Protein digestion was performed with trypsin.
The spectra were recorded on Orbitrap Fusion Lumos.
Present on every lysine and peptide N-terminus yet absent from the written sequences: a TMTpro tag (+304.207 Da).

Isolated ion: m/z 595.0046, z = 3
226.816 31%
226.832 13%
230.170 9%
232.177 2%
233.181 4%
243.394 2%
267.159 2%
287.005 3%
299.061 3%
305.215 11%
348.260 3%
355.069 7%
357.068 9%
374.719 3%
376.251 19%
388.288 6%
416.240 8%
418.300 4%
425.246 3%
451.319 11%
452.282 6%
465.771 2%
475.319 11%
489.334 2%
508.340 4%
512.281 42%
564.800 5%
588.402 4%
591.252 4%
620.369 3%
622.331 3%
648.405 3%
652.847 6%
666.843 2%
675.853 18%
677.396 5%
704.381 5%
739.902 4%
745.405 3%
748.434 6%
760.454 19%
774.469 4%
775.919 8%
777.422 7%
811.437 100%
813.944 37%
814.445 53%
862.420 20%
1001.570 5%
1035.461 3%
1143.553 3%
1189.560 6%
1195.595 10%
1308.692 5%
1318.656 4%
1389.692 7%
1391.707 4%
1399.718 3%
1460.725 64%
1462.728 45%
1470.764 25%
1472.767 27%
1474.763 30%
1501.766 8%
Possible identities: unassigned
Neutral mass: 1781.992 Da